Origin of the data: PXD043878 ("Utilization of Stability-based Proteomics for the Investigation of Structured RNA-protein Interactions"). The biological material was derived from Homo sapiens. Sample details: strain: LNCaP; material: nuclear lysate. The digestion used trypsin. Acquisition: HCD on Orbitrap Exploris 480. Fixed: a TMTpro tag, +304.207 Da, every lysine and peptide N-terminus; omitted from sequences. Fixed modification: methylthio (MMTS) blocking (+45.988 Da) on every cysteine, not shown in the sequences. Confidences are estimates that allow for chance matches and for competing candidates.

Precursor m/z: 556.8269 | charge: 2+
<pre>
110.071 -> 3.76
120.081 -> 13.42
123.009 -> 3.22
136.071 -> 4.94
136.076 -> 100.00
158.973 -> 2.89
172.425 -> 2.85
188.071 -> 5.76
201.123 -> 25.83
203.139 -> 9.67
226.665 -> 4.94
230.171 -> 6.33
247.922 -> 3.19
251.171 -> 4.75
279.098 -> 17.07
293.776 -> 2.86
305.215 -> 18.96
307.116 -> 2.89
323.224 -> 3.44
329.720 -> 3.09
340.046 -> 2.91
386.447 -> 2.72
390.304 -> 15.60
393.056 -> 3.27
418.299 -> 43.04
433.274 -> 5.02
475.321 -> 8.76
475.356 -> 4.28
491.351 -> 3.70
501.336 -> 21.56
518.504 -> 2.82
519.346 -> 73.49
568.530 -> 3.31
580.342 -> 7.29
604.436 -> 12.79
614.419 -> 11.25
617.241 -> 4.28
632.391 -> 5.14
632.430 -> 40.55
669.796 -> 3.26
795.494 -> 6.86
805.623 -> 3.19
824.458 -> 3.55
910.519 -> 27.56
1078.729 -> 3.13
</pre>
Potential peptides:
#1 LTLYDIA - 0.90
Modifications: only the fixed ones
Molecular formula: C46[13C]7H86N8[15N]2O15
Share of listed intensity explained: 72%
Bond coverage: 5 of 6
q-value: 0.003
Source protein: Malate dehydrogenase, mitochondrial (MDH2, P40926)
Location: 53-59
Protein's organism: Homo sapiens
Cleavage: one end was not made by the enzyme
Stretches of unproven order: I6-A7
Assigned peaks: 136.08 imm(Y), 203.14 y2, 279.10 internal-YD, 305.22 whole tag, 390.30 a1, 418.30 b1, 491.35 a2, 501.34 b2-H2O, 519.35 b2, 604.44 a3, 614.42 b3-H2O, 632.43 b3, 795.49 b4, 910.52 b5